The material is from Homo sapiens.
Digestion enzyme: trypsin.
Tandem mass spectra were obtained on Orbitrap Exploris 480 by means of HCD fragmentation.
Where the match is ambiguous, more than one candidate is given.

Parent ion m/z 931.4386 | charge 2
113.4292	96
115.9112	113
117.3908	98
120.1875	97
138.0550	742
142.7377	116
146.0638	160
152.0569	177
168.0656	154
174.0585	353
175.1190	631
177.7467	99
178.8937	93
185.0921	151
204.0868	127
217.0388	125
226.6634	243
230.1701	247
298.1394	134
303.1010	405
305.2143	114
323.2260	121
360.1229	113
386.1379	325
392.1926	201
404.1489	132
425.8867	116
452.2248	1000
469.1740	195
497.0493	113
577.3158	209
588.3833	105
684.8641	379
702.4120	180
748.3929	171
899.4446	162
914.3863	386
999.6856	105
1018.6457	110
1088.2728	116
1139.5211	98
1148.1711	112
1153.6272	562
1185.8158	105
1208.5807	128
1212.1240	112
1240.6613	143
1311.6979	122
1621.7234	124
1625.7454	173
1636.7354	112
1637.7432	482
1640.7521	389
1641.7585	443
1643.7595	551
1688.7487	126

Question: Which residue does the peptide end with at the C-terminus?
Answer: That is arginine (R).

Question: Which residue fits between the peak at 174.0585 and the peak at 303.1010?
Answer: For a gap of 129.0425, the match is glutamate (E), with residue mass 129.0426.

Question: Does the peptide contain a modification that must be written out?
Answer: Yes, as follows: acetylation on the N-terminus, oxidation on M4 and a TMTpro tag on K9.

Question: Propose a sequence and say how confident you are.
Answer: [Acetyl]-METM[Oxidation]ASPGK[TMTpro]DNYR (confident, 99%)

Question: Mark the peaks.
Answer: 146.0638 (a1), 174.0585 (b1), 175.1190 (y1), 303.1010 (b2), 305.2143 (intact tag), 386.1379 (b3-H2O), 404.1489 (b3), 452.2248 (y3), 577.3158 (y7(2+)), 702.4120 (int(PGK[TMTpro]D)), 899.4446 (p-CH4SO(2+)), 1153.6272 (y7), 1240.6613 (y8), 1311.6979 (y9)

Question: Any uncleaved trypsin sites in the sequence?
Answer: 1 missed: after K9.